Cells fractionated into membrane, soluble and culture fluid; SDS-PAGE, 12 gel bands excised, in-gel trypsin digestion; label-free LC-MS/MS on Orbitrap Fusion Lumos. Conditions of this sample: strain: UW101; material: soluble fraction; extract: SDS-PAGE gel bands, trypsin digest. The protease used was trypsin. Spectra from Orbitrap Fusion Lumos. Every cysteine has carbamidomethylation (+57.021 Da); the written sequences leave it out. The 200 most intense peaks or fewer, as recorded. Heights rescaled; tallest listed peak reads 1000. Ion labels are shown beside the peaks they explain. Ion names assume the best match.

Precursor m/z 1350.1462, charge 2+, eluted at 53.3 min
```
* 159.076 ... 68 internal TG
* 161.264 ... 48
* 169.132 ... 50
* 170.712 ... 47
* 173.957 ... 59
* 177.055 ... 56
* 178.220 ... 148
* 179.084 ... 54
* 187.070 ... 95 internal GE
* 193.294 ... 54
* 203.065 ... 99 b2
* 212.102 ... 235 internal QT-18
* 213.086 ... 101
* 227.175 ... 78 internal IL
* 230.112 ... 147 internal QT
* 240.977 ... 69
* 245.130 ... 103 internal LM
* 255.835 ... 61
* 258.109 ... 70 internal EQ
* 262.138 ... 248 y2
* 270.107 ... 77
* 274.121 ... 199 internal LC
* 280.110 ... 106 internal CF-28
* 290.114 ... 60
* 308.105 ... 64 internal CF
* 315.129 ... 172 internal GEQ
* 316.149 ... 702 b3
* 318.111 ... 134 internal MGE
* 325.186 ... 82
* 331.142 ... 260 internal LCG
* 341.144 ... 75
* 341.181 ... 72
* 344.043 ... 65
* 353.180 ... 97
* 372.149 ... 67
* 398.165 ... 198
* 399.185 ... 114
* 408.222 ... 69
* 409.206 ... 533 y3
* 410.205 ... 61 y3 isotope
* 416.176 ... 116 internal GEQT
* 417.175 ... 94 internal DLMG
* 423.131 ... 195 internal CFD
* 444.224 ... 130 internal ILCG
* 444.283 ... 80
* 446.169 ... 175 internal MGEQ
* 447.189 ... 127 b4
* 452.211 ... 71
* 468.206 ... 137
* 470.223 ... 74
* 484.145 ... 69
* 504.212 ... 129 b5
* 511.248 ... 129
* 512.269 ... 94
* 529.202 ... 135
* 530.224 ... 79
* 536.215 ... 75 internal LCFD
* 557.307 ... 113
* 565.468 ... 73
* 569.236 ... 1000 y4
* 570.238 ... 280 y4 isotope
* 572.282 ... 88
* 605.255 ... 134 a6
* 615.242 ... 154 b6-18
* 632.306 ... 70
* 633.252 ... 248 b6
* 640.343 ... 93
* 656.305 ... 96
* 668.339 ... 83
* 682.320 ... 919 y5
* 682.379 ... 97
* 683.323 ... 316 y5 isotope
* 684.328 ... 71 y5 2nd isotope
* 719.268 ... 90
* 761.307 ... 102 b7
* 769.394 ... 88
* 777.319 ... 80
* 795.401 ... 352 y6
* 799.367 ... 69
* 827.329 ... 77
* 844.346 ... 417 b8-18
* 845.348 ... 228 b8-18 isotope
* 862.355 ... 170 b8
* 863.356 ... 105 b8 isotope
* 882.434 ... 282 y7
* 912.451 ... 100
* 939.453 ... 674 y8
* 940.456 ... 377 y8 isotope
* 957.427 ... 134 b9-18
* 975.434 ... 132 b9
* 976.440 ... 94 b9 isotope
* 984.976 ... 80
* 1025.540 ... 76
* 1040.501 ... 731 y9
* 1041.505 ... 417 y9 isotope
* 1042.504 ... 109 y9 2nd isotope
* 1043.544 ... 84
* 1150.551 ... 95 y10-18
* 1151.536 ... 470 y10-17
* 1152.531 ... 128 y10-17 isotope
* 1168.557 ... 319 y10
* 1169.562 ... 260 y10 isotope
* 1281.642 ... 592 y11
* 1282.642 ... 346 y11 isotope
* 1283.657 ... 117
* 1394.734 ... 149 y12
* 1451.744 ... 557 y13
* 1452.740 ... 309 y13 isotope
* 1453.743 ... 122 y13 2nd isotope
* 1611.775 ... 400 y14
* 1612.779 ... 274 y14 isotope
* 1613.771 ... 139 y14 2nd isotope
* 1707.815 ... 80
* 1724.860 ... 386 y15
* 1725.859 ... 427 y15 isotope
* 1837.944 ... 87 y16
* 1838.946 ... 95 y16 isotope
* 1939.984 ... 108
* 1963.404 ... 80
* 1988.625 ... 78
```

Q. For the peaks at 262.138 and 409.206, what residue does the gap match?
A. The match is phenylalanine (F): gap 147.068, residue mass 147.068.

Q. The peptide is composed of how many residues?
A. It contains 24 residues.

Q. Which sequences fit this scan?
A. SDLMGEQTILCGLLQTGSILCFDK
Probability correct: 0.99

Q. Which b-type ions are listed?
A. b2, b3, b4, b5, b6, b7, b8 and b9.

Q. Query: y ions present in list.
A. y2, y3, y4, y5, y6, y7, y8, y9, y10, y11, y12, y13, y14, y15 and y16.